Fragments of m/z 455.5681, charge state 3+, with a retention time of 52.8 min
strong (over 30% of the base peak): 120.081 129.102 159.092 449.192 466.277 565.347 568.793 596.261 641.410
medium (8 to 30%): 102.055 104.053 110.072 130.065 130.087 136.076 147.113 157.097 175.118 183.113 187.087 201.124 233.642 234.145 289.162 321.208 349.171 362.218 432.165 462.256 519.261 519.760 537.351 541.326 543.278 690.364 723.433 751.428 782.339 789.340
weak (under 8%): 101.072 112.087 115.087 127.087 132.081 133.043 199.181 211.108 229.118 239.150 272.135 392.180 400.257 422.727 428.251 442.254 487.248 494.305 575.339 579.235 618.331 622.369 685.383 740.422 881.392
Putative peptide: EVVRVWFC[+57.0215]NR - near certain
Modifications: carbamidomethylation on C8
Formula: C61H93N19O15S
Theoretical neutral mass: 1363.6819 Da
Error: +0.4 ppm
Matched intensity: 57%
Bonds covered: 8 of 9
Residues the ladder does not order: R4-V5
Marked peaks:
175.12,y1
289.16,y2
449.19,y3
596.26,y4
782.34,y5
519.26,y7++
568.79,y8++
618.33,y9++
229.12,b2
272.14,y2-NH3
432.17,y3-NH3
579.24,y4-NH3
211.11,b2-H2O
466.28,b4-H2O
233.64,b4-H2O++
565.35,b5-H2O
751.43,b6-H2O
102.06,a1
201.12,a2
442.25,int(RVW)
541.33,int(VRVW)
112.09,immonium R-NH3
120.08,immonium F
133.04,immonium C(cam)
159.09,immonium W
519.76,y7++ 13C

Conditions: The specimen is from Homo sapiens. The proteins had been digested by trypsin. Acquired with HCD fragmentation.